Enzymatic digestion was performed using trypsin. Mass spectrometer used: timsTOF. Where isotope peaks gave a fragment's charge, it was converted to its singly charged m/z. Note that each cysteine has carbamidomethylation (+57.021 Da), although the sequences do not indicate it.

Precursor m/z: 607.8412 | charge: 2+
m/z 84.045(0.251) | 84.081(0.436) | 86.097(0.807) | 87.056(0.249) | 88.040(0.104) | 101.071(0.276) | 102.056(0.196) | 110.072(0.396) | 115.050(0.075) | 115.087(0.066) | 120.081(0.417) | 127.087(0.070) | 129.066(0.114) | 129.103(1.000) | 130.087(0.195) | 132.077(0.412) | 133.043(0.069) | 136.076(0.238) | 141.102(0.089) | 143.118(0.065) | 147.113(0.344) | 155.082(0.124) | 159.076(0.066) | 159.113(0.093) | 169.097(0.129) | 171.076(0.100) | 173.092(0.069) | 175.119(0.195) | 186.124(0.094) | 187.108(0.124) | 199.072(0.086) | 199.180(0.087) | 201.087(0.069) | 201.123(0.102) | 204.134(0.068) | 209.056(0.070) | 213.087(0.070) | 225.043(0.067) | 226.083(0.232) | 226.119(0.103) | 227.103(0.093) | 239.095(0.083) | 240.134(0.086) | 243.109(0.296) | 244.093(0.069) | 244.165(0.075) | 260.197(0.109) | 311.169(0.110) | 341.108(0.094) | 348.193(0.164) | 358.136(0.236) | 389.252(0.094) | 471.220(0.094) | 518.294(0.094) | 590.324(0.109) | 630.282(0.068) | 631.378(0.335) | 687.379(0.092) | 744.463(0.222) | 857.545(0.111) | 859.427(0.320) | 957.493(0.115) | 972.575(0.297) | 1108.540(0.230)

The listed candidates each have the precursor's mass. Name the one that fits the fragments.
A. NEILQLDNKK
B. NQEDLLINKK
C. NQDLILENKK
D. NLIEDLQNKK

Candidate C.

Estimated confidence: 99%
Peak identities:
129.103 y1-H2O+
86.097 imm(L/I)
84.081 imm(K-NH3)
147.113 y1+
631.378 y5+
972.575 y8+
243.109 b2+
101.071 imm(Q)
84.045 imm(E-H2O)
87.056 a1+
358.136 b3+
226.083 b2-NH3+
744.463 y6+
102.056 imm(E)
130.087 y1-NH3+
857.545 y7+
88.040 imm(D)
389.252 y3+
471.220 b4+
341.108 b3-NH3+
518.294 y4+